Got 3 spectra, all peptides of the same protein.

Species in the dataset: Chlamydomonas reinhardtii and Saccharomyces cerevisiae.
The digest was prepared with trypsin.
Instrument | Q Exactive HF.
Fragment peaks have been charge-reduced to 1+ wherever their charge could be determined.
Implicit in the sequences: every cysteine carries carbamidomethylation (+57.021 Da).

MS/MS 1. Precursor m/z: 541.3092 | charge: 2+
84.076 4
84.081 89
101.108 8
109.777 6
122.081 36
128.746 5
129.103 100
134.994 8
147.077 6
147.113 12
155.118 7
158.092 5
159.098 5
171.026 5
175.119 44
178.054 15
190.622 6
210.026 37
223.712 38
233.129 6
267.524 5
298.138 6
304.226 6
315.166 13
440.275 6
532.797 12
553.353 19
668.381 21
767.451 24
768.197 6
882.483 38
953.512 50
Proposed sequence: KADVDLHKR
Est. probability: 99%
Fragment matches:
84.076 4 ?
84.081 89 Imm-K-17
101.108 8 a1
109.777 6 ?
122.081 36 ?
128.746 5 ?
129.103 100 ?
134.994 8 ?
147.077 6 ?
147.113 12 ?
155.118 7 ?
158.092 5 y1-17
159.098 5 ?
171.026 5 ?
175.119 44 y1
178.054 15 ?
190.622 6 ?
210.026 37 ?
223.712 38 ?
233.129 6 ?
267.524 5 ?
298.138 6 b3-17
304.226 6 ?
315.166 13 b3
440.275 6 y3
532.797 12 prec-17^2
553.353 19 y4
668.381 21 y5
767.451 24 y6
768.197 6 ?
882.483 38 y7
953.512 50 y8

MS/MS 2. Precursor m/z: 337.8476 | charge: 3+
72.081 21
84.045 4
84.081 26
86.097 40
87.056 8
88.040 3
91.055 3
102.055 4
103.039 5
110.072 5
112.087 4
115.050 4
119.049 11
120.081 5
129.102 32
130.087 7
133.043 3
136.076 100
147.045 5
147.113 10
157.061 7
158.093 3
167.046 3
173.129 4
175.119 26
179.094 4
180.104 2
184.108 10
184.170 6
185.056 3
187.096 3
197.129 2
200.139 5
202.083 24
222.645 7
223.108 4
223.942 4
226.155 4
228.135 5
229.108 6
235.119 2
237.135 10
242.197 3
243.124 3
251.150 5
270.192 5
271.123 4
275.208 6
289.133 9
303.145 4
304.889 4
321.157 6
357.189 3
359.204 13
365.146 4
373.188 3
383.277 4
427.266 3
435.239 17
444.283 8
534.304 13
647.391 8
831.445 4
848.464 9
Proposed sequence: YSNLVCKK
Est. probability: 99%
Fragment matches:
72.081 21 Imm-V
84.045 4 ?
84.081 26 Imm-K-17
86.097 40 Imm-L/I
87.056 8 Imm-N
88.040 3 ?
91.055 3 ?
102.055 4 ?
103.039 5 ?
110.072 5 ?
112.087 4 ?
115.050 4 ?
119.049 11 ?
120.081 5 ?
129.102 32 y1-18
130.087 7 y1-17
133.043 3 Imm-C(cam)
136.076 100 Imm-Y
147.045 5 ?
147.113 10 y1
157.061 7 ?
158.093 3 ?
167.046 3 ?
173.129 4 ?
175.119 26 ?
179.094 4 ?
180.104 2 ?
184.108 10 ?
184.170 6 ?
185.056 3 ?
187.096 3 ?
197.129 2 ?
200.139 5 internal NL-28
202.083 24 internal SN
222.645 7 ?
223.108 4 a2
223.942 4 ?
226.155 4 ?
228.135 5 internal NL
229.108 6 ?
235.119 2 ?
237.135 10 ?
242.197 3 ?
243.124 3 ?
251.150 5 ?
270.192 5 ?
271.123 4 ?
275.208 6 y2
289.133 9 internal CK
303.145 4 ?
304.889 4 ?
321.157 6 ?
357.189 3 ?
359.204 13 ?
365.146 4 b3
373.188 3 ?
383.277 4 ?
427.266 3 ?
435.239 17 y3
444.283 8 ?
534.304 13 y4
647.391 8 y5
831.445 4 y7-17
848.464 9 y7

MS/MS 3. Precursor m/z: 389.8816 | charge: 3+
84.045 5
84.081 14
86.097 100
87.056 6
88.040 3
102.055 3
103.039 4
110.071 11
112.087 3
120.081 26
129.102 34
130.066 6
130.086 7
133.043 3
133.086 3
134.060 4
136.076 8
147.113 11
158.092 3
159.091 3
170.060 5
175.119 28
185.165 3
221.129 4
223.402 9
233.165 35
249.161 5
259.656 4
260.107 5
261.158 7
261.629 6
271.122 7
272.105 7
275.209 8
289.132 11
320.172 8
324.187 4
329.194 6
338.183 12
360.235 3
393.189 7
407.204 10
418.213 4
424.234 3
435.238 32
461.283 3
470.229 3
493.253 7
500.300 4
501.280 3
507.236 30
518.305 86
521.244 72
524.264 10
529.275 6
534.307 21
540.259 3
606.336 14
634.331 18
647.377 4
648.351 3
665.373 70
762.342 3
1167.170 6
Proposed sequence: RYSNLVCKK
Est. probability: 99%
Fragment matches:
84.045 5 ?
84.081 14 Imm-K-17
86.097 100 Imm-L/I
87.056 6 Imm-N
88.040 3 ?
102.055 3 ?
103.039 4 ?
110.071 11 ?
112.087 3 Imm-R-17
120.081 26 ?
129.102 34 y1-18
130.066 6 ?
130.086 7 y1-17
133.043 3 Imm-C(cam)
133.086 3 ?
134.060 4 ?
136.076 8 Imm-Y
147.113 11 y1
158.092 3 ?
159.091 3 ?
170.060 5 ?
175.119 28 ?
185.165 3 ?
221.129 4 ?
223.402 9 ?
233.165 35 ?
249.161 5 ?
259.656 4 ?
260.107 5 ?
261.158 7 ?
261.629 6 ?
271.122 7 ?
272.105 7 ?
275.209 8 y2
289.132 11 ?
320.172 8 b2
324.187 4 ?
329.194 6 ?
338.183 12 ?
360.235 3 ?
393.189 7 ?
407.204 10 b3
418.213 4 y3-17
424.234 3 ?
435.238 32 y3
461.283 3 ?
470.229 3 ?
493.253 7 a4
500.300 4 ?
501.280 3 ?
507.236 30 ?
518.305 86 ?
521.244 72 b4
524.264 10 ?
529.275 6 ?
534.307 21 y4
540.259 3 ?
606.336 14 a5
634.331 18 b5
647.377 4 ?
648.351 3 ?
665.373 70 ?
762.342 3 ?
1167.170 6 ?

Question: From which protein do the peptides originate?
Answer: Small ribosomal subunit protein uS13A (RPS18A, P0CX55, Saccharomyces cerevisiae).

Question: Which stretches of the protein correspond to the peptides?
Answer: RYSNLVCKK (41-49), YSNLVCKK (42-49), KADVDLHKR (49-57).

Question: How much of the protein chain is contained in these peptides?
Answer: A total of 17 of 146 residues (12%).